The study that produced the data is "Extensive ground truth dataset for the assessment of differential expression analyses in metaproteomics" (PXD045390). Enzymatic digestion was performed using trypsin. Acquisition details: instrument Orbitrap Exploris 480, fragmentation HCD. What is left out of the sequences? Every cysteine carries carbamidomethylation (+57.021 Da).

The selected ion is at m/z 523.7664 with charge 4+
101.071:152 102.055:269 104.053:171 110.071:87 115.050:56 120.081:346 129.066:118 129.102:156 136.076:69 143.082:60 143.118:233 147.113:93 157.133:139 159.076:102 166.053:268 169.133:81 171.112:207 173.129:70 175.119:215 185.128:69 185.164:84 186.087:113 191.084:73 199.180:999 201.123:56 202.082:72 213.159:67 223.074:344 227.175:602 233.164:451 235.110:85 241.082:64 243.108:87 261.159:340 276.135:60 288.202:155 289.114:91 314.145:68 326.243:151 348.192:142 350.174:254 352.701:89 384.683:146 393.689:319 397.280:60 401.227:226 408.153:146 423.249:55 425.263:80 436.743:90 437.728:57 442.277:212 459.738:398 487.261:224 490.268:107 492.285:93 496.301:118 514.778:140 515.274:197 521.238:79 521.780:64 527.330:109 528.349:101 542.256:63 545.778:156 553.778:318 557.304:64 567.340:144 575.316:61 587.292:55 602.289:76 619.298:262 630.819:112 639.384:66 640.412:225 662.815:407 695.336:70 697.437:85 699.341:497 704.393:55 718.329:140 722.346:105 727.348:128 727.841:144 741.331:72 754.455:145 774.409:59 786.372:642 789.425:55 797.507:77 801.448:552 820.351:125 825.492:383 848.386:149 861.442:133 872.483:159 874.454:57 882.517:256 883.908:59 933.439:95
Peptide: IIVAGGQESMSM[Oxidation]APHAAHLR - favoured, 70%; IIVAGGQESM[Oxidation]SMAPHAAHLR - outside chance, 25%
Neutral mass: 2091.036 Da
Peaks accounted for for the leading candidate:
| m/z | ion |
|---|---|
| 101.071 | Imm-Q |
| 102.055 | Imm-E |
| 104.053 | Imm-M |
| 110.071 | Imm-H |
| 175.119 | y1 |
| 186.087 | AGG internal |
| 199.180 | a2 |
| 227.175 | b2 |
| 243.108 | GGQ internal |
| 288.202 | y2 |
| 314.145 | AGGQ internal |
| 326.243 | b3 |
| 352.701 | y6++ |
| 397.280 | b4 |
| 401.227 | y7++ |
| 425.263 | y3 |
| 436.743 | y8++ |
| 496.301 | y4 |
| 521.780 | y10-CH4SO++ |
| 553.778 | y10++ |
| 567.340 | y5 |
| 602.289 | b18+++ |
| 619.298 | y11++ |
| 630.819 | y12-CH4SO++ |
| 639.384 | b7 |
| 662.815 | y12++ |
| 704.393 | y6 |
| 718.329 | y13-H2O++ |
| 801.448 | y7 |
| 848.386 | y16++ |
| 872.483 | y8 |
| 883.908 | y17++ |
| 933.439 | y18++ |
Likely also present: RAVTVLGGAGM[Oxidation], 2+, precursor 524.29. Ions: y1 166.053, y2 223.074, y5 408.153, y6 521.238, b5 527.330, b6 640.412, b7 697.437, b8 754.455, b9 825.492, b10 882.517